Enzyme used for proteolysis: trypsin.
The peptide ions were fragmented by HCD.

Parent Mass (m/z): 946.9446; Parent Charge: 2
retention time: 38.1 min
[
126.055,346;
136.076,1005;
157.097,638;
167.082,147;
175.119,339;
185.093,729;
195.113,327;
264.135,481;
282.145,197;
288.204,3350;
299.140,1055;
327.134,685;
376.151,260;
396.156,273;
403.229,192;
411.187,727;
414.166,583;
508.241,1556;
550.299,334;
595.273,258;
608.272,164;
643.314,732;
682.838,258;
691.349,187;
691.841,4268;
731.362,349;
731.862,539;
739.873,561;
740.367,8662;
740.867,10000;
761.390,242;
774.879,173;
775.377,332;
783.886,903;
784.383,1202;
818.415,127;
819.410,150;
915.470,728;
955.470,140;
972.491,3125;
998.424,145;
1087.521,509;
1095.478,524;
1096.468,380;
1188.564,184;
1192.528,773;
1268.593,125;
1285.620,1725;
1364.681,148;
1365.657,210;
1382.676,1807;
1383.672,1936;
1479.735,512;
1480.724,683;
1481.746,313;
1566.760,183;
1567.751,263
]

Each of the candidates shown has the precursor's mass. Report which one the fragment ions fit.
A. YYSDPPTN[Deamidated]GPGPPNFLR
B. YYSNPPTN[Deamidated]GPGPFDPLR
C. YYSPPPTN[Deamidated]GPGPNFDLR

The answer is C. Matched ions (b and y): 9 for A, 9 for B and 21 for C.

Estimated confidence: 0.99
Annotation:
mz,ion
136.076,imm. Y
157.097,int SP-CO
167.082,int SP-H2O
175.119,y1
185.093,int SP
195.113,int PP
264.135,int SPP-H2O
282.145,int SPP
288.204,y2
299.140,a2
327.134,b2
396.156,b3-H2O
403.229,y3
411.187,int PPTN[Deamidated]
414.166,b3
508.241,int PPPTN[Deamidated]
550.299,y4
608.272,b5
643.314,y12++
682.838,y13-H2O++
691.841,y13++
731.362,y14-H2O++
731.862,y14-H2O++ 13C
740.367,y14++
740.867,y14++ 13C
761.390,y6
774.879,y15-H2O++
775.377,y15-NH3++
783.886,y15++
784.383,y15++ 13C
818.415,y7
915.470,y8
955.470,y9-NH3
972.491,y9
1087.521,y10
1188.564,y11
1268.593,y12-NH3
1285.620,y12
1365.657,y13-NH3
1382.676,y13
1383.672,y13 13C
1479.735,y14
1566.760,y15
1567.751,y15 13C